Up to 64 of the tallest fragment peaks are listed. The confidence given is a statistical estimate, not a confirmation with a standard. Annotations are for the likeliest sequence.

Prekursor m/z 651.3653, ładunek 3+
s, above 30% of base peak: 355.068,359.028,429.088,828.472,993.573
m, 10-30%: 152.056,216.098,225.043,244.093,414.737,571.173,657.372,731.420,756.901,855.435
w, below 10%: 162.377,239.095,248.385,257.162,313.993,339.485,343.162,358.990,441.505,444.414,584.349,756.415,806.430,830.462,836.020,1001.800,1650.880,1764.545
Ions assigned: y4^2 (257.162) | y5 +A (584.349) | y6 +F (731.420) | y7 +P (828.472) | y7^2 (414.737) | b9 (993.573)
Candidate: RVPITPSIEMPFAQIPR
Assignment confidence: very likely
Monoisotopic mass: 1951.0713 Da
Mass error: +1.4 ppm
Explained intensity: 31%
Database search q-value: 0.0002
Organism: Caenorhabditis elegans
Neutral mass: 1951.074 Da
Order taken from the database: R1-E9, Q14-R17

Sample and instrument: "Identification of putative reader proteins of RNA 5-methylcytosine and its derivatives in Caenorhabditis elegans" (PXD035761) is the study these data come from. The sample was sourced from Caenorhabditis elegans. The sample: material: whole worm lysate, RNA bait pulldown; time: gravid adult; medium: NGM plates with E. coli HB101. Protease used: trypsin. Run on Q Exactive. The software merged each recognised isotope cluster into one peak at charge 1.